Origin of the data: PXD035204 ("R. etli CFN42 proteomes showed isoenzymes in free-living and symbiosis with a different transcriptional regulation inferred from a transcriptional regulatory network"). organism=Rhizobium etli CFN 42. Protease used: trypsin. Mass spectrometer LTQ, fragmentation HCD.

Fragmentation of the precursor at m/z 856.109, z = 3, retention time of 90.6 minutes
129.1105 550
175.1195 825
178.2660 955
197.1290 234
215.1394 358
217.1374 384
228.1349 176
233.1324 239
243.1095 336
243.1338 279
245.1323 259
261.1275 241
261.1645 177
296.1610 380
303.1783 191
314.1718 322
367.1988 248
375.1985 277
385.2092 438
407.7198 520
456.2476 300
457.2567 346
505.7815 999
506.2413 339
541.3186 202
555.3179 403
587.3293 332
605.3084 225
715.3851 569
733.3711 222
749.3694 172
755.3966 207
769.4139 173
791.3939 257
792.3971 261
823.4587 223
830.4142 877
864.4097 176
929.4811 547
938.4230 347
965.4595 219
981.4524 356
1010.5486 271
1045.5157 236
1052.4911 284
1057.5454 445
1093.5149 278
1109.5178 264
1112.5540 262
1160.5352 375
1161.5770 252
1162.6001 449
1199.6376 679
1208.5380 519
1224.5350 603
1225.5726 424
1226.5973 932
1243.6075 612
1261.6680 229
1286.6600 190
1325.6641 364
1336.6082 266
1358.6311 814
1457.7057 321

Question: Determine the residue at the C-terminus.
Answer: Arginine [R].

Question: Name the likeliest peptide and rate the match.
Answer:
#1 VPHLQGHLQVVDGEQVDQGNLQR 99%

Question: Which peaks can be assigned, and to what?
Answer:
505.7815 b(9)^2
830.4142 y(7)
175.1195 y(1)
1358.6311 y(12)
1243.6075 y(11)
715.3851 y(6)
929.4811 y(8)
1057.5454 y(9)
385.2092 b(7)^2
555.3179 b(10)^2
587.3293 y(5)
314.1718 internal VVD
1457.7057 y(13)
1010.5486 b(9)
197.1290 b(2)
755.3966 b(14)^2
303.1783 y(2)
769.4139 b(7)

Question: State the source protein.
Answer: Hypothetical conserved protein (RHE_PA00014, Q2K2A4), residues 222 to 244.

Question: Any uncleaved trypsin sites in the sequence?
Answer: Count: 0.

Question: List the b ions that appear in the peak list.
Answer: b2, b7, b9, b10 and b14.